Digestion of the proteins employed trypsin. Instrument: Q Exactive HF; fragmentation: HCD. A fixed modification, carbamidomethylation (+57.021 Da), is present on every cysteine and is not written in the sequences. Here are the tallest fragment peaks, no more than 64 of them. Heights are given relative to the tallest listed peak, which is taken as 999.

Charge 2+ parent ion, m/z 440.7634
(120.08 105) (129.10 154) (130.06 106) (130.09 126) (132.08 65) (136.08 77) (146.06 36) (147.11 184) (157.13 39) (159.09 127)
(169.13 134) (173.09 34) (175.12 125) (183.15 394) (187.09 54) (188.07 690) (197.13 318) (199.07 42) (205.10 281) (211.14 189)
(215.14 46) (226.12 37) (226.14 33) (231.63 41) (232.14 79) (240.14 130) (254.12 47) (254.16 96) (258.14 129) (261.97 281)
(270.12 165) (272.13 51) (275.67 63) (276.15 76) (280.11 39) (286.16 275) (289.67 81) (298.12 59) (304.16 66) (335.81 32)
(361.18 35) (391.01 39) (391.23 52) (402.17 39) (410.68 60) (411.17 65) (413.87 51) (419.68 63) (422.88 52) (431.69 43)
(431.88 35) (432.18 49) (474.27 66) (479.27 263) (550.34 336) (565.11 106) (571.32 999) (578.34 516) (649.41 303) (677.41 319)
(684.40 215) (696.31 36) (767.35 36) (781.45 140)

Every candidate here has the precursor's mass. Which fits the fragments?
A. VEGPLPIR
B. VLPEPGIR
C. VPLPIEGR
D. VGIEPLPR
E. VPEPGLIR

Answer: C

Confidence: firm
Annotated peaks:
m/z 175.12: y1
m/z 232.14: y2
m/z 361.18: y3
m/z 474.27: y4
m/z 571.32: y5
m/z 286.16: y5(2+)
m/z 684.40: y6
m/z 781.45: y7
m/z 391.23: y7(2+)
m/z 197.13: b2
m/z 169.13: a2